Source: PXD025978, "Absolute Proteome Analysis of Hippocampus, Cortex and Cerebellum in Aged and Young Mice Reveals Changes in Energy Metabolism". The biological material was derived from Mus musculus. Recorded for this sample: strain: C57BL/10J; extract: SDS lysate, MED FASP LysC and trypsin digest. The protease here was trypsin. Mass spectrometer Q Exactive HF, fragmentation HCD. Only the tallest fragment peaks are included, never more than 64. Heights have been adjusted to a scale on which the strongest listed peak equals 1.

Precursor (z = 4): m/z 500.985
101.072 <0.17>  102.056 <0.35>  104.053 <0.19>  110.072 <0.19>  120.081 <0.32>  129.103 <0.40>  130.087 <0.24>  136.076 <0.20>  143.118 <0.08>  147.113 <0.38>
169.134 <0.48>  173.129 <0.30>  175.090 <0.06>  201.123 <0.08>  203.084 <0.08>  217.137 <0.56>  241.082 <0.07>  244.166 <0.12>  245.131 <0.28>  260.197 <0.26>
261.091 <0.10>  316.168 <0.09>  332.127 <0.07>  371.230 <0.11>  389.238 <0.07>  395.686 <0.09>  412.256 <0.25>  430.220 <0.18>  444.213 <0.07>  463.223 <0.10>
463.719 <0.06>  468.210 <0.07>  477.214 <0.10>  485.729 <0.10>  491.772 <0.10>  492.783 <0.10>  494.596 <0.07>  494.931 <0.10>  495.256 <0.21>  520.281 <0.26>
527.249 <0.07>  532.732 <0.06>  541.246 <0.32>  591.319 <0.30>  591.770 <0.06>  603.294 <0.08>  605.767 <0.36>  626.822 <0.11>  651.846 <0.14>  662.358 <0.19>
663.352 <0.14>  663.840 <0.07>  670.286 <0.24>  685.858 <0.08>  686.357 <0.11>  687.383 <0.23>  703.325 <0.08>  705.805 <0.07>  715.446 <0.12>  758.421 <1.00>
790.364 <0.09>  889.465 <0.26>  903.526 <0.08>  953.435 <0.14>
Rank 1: FFRDHSYQEEAAMELK
Confidence: 0.99
Formula: C89H129N23O28S | Calculated monoisotopic mass: 1999.9098 Da | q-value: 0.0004 | Source protein: Myelin-oligodendrocyte glycoprotein (Mog, Q61885) | Residues: 127-142 | Taxon: Mus musculus | Precursor neutral mass: 1999.911 Da | Specificity: one end was not made by the enzyme
Ion assignments:
147.11: y1
260.20: y2
389.24: y3
520.28: y4
591.32: y5
662.36: y6
703.33: b5
790.36: b6
395.69: b6^2+
953.44: b7
477.21: b7^2+
541.25: b8^2+
605.77: b9^2+
670.29: b10^2+
705.81: b11^2+
129.10: y1-18
130.09: y1-17
371.23: y3-18
468.21: b7-18^2+
532.73: b8-17^2+
332.13: AME internal
101.07: imm Q
102.06: imm E
104.05: imm M
110.07: imm H
120.08: imm F
136.08: imm Y